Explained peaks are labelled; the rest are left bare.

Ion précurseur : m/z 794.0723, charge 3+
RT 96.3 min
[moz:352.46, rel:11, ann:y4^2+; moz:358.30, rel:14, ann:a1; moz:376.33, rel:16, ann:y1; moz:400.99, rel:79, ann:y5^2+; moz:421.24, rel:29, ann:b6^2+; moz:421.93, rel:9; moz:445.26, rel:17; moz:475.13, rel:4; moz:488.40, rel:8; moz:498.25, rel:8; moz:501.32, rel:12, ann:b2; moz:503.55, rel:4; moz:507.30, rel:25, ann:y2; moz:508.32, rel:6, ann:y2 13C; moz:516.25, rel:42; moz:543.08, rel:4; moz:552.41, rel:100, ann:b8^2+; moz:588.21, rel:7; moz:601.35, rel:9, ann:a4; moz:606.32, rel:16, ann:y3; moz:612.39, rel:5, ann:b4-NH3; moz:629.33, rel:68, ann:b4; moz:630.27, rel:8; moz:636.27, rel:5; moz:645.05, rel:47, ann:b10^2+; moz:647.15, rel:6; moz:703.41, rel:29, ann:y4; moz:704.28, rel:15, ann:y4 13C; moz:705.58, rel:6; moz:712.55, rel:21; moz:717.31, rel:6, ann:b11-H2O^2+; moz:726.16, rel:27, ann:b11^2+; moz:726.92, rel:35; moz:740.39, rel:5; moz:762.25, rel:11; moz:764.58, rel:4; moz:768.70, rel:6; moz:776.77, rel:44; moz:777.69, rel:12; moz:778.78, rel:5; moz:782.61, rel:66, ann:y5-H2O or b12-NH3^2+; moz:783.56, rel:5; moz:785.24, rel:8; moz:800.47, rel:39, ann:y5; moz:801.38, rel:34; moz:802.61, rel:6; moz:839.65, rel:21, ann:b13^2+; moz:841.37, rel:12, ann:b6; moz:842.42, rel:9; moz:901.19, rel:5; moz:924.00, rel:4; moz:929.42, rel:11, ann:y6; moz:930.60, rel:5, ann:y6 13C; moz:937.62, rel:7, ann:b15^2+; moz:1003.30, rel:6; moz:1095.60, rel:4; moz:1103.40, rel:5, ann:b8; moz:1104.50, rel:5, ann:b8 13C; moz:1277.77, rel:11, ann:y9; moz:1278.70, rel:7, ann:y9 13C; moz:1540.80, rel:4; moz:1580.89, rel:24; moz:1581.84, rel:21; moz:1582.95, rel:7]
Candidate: (tmt)-RDGAPDFDANYEPPVMK(tmt) (very strong)
Chemical formula: C100[13C]8H164N24[15N]2O32S | Monoisotopic mass: 2379.1935 Da | Matched intensity: 63% | Backbone bonds with an ion: 11 of 16 | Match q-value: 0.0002 | Protein's organism: Paratrimastix pyriformis | Residues the ladder does not order: R1-D2, G3-A4, P5-D6, F7-D8, A9-N10

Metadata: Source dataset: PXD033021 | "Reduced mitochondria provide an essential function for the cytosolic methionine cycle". Derived from Paratrimastix pyriformis. enzyme=trypsin. Instrument: Orbitrap Fusion; fragmentation: CID. Fragment masses are of low resolution, good to about 0.5 m/z.